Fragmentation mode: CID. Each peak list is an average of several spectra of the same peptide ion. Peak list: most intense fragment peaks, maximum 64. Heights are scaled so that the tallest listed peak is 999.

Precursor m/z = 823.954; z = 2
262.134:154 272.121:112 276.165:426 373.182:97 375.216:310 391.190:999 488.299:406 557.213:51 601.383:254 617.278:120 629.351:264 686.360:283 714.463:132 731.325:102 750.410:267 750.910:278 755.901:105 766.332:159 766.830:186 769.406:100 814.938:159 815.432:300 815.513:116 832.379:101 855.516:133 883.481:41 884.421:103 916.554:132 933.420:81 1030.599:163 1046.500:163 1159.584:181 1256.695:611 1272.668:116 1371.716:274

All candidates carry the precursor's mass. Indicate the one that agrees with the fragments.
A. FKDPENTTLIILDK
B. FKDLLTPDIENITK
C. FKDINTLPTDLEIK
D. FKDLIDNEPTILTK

Best fit: A

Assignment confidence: 99%
Ions assigned: y2 262.13, b2 276.17, b3-H2O 373.18, y3 375.22, b3 391.19, y4 488.30, y5 601.38, b5 617.28, y12^2+ 686.36, y6 714.46, b6 731.33, y13^2+ 750.41, y13^2+ isotope 750.91, parent-H2O^2+ 814.94, parent-NH3^2+ 815.43, y7 815.51, b7 832.38, y8 916.55, b8 933.42, y9 1030.60, b9 1046.50, b10 1159.58, y11 1256.70, b11 1272.67, y12 1371.72